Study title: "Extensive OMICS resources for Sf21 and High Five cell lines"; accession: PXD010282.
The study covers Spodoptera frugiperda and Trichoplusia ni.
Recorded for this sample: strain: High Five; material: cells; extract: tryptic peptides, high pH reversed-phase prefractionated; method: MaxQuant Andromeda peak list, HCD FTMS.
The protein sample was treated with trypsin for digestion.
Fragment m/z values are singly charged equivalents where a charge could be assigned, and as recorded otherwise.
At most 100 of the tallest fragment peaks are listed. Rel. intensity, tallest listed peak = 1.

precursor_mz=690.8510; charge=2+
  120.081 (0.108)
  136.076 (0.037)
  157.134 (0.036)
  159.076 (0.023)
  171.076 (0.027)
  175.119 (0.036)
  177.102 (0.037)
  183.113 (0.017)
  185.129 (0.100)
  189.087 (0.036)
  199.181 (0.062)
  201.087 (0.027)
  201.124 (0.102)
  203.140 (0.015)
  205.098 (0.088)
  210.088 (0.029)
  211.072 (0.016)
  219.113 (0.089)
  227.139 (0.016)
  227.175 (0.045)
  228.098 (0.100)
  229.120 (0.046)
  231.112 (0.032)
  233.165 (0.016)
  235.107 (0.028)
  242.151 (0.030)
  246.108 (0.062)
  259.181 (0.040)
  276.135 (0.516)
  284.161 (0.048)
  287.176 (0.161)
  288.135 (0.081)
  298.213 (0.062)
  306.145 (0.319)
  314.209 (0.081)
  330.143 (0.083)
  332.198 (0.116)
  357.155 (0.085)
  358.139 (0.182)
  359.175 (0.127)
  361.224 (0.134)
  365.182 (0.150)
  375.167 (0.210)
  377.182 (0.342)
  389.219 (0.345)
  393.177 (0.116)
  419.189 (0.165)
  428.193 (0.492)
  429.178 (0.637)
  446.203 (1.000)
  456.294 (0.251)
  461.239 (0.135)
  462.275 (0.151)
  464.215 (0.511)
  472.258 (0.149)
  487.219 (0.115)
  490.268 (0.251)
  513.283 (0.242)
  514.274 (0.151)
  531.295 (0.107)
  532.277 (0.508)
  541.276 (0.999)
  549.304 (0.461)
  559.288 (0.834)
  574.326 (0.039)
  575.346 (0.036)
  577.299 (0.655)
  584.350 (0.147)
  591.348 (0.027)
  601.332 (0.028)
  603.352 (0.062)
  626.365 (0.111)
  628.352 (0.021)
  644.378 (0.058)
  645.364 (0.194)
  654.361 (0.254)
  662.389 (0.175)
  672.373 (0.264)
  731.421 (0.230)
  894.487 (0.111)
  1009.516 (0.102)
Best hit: (pyro)-QFLDYFQPAIR, high
Modified residues: cyclisation to pyroglutamate on the N-terminus; Molecular formula: C67H93N15O17; Calculated monoisotopic mass: 1379.6874 Da; Cleavages seen: 6 of 10; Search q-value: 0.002; Organism: Trichoplusia ni; Measured neutral mass: 1379.687 Da
Ion assignments: 120.081 -> immonium F | 136.076 -> immonium Y | 175.119 -> y1 | 231.112 -> a2 | 456.294 -> y4 | 487.219 -> b4 | 584.350 -> y5 | 731.421 -> y6 | 894.487 -> y7 | 1009.516 -> y8